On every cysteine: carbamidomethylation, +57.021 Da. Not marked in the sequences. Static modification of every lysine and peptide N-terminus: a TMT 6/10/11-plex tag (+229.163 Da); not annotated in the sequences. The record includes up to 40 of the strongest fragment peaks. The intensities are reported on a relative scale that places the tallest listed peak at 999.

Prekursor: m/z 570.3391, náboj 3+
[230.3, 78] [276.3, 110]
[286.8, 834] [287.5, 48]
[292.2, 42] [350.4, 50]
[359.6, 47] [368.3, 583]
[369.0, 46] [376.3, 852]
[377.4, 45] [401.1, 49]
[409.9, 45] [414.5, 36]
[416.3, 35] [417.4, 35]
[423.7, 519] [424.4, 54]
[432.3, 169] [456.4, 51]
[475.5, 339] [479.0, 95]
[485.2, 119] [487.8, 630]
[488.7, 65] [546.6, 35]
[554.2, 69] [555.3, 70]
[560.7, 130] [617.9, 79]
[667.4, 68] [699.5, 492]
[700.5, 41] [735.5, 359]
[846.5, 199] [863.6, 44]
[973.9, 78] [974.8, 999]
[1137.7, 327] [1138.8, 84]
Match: LINEFQYPVK, probability 99%
Error: -0.6 ppm | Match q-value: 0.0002 | Species: Paratrimastix pyriformis | Order taken from the database: L1-I2, N3-E4
Annotation:
- 286.8: y3++
- 368.3: y4++
- 376.3: y1
- 377.4: y1 M+1
- 423.7: b5++
- 432.3: y5++
- 456.4: b2
- 475.5: y2
- 479.0: b6-H2O++
- 487.8: b6++
- 617.9: b8++
- 667.4: b9++
- 699.5: b4
- 700.5: b4 M+1
- 735.5: y4
- 846.5: b5
- 863.6: y5
- 1137.7: b7
- 1138.8: b7 M+1

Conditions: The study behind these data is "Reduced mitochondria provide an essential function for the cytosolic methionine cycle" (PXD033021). The origin of the sample is Paratrimastix pyriformis. The sample: material: cells; tmt channels: differential centrifugation subcellular fractions (LOPIT). The digesting enzyme was trypsin. Instrument: Orbitrap Fusion (fragmentation by CID). MS2 resolution: low (0.5 m/z tolerance).